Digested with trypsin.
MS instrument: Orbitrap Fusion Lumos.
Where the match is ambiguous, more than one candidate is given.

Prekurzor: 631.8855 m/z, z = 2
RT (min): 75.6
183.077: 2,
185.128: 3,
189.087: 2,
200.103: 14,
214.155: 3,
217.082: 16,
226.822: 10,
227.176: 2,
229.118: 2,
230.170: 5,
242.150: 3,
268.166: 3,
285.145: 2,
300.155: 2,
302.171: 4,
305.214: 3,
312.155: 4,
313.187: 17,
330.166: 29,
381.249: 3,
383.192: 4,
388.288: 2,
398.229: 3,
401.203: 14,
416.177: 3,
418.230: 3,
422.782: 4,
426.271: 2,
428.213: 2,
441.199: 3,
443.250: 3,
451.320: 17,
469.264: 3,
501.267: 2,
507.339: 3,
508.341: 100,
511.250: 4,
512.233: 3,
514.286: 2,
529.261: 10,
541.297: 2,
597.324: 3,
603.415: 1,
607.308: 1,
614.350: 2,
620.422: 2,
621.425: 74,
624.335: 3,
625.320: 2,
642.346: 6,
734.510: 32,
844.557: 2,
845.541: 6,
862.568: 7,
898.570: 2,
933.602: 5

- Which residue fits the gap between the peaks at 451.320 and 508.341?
  The gap comes to 57.021. The residue that fits is glycine (G), residue mass 57.021.

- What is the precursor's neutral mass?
  The m/z less the proton mass (1.00728), all multiplied by 2, is 1261.756 Da.

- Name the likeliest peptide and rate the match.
  TDIAQLLGK(+304.21) - high

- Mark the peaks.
  y2 508.341 | y3 621.425 | y4 734.510 | b3 330.166 | internal IAQ 313.187 | y1 451.320 | b2 217.082 | internal AQ 200.103 | b4 401.203 | b5 529.261 | y5 862.568 | y5-NH3 845.541 | b6 642.346 | y6 933.602 | b5-H2O 511.250 | b3-H2O 312.155 | a3 302.171 | b4-H2O 383.192 | internal QL-CO 214.155 | tag ion 305.214 | b6-H2O 624.335 | internal IA 185.128 | internal QL 242.150 | b5-NH3 512.233 | internal DI 229.118 | internal DIA 300.155 | internal DIAQ 428.213 | internal IAQL 426.271 | a6 614.350 | a2 189.087 | internal LL 227.176 | b6-NH3 625.320 | a5 501.267 | y3-H2O 603.415

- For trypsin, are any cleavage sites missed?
  No missed cleavages.